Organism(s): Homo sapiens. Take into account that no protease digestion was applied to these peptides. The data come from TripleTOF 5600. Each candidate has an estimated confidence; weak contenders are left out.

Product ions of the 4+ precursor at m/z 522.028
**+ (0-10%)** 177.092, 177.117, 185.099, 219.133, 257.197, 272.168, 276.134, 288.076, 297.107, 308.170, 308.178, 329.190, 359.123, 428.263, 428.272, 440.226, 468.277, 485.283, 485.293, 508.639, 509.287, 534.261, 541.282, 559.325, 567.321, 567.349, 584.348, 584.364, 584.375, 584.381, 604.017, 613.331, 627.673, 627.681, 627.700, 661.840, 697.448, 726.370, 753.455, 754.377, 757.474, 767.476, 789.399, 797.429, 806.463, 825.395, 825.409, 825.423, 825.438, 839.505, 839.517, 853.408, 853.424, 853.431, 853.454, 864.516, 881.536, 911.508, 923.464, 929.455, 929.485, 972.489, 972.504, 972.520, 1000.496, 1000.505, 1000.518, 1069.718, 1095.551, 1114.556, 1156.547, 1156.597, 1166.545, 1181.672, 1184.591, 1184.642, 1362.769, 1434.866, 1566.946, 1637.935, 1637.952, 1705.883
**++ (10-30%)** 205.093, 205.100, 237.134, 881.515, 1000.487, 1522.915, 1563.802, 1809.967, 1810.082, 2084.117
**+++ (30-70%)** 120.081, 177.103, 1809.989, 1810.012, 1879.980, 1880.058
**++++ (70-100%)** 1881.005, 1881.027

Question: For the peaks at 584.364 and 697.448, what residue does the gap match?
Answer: Measured gap 113.084 versus residue mass 113.084: a match to leucine or isoleucine (L/I).

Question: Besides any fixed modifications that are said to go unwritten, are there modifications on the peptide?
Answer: No modifications to list.

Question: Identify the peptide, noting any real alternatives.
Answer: GFAGDDAPRAVFPSIVGRPR 0.99

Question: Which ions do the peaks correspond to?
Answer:
m/z 120.081: imm F
m/z 177.103: a2
m/z 205.100: b2
m/z 272.168: y2
m/z 276.134: b3
m/z 359.123: int(AGDD)
m/z 428.272: y3
m/z 440.226: int(DAPR)
m/z 468.277: y4-NH3
m/z 485.293: y4
m/z 584.364: y5
m/z 627.673: y18+++
m/z 697.448: y6
m/z 864.516: y8-NH3
m/z 881.536: y8
m/z 1181.672: y11-NH3
m/z 1522.915: y14
m/z 1637.935: y15
m/z 1809.967: y17
m/z 1881.005: y18

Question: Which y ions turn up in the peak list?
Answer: y2, y3, y4, y5, y6, y8, y14, y15, y17 and y18.

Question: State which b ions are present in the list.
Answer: b2 and b3.

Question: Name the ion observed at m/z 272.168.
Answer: m/z 272.168 is due to y2, that is, the last 2 residues (PR), charge 1+.